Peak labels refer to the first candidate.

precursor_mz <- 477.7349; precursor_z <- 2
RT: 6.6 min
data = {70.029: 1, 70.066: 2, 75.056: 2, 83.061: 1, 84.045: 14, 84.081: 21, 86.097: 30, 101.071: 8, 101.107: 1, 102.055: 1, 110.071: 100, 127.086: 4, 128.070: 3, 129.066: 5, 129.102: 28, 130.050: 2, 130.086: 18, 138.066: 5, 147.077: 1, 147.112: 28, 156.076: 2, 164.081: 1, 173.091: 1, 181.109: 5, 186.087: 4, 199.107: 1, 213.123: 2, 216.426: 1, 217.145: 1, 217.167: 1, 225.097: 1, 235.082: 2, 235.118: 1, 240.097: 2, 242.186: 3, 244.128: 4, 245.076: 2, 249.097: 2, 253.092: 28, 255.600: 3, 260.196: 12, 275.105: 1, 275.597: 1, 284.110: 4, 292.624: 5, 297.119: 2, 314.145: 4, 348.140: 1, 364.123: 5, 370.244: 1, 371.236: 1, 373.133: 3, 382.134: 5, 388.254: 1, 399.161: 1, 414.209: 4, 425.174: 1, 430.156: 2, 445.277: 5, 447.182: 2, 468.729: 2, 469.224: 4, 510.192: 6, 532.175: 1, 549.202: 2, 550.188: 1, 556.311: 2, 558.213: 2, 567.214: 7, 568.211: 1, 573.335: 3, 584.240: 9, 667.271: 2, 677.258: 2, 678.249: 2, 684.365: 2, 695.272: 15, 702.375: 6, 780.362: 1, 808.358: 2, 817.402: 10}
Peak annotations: y1 = 147.112; y2 = 260.196; y3 = 388.254; y4 = 445.277; y5 = 573.335; y6 = 702.375; y7 = 817.402; b2 = 253.092; b3 = 382.134; b4 = 510.192; b4^2+ = 255.600; b5 = 567.214; b5^2+ = 284.110; b6 = 695.272; b6^2+ = 348.140; b7 = 808.358; y1-H2O = 129.102; y1-NH3 = 130.086; y2-H2O = 242.186; y3-H2O = 370.244; y5-NH3 = 556.311; y6-H2O = 684.365; b2-H2O = 235.082; b3-H2O = 364.123; b5-H2O = 549.202; b5-NH3 = 550.188; b5-H2O^2+ = 275.105; b5-NH3^2+ = 275.597; b6-H2O = 677.258; b6-NH3 = 678.249; a2 = 225.097; a7 = 780.362; parent-H2O^2+ = 468.729; parent-NH3^2+ = 469.224; internal QG = 186.087; internal DE = 245.076; internal QGQ = 314.145; internal DEQ = 373.133; internal DEQG = 430.156; imm(E-H2O) = 84.045; imm(K-NH3) = 84.081; imm(L/I) = 86.097; imm(Q) = 101.071; imm(K) = 101.107; imm(E) = 102.055; imm(H) = 110.071
Interpretation: HDEQGQLK
Match confidence: confident
Close rivals: none found
Mods: none; Elemental formula: C39H63N13O15; Monoisotopic mass: 953.4567 Da; Mass error: -1.5 ppm; Explained intensity: 83%; Bond coverage: 7 of 7; From protein: Uncharacterized protein (HERILL_LOCUS6160, A0A7R8UMF6); Location: 52-59; Order not fixed by the main ion series: none

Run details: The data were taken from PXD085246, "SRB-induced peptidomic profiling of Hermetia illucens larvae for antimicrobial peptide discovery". Sample: Hermetia illucens. Conditions of this sample: material: whole larvae; time: fifth-instar larvae, 24 h after challenge; treatment: untreated control; extract: 8 M urea lysate, ultrafiltration filtrate (peptides). The peptides were measured without protease digestion. The mass spectrometer used was Q Exactive HF-X, with HCD as the fragmentation method.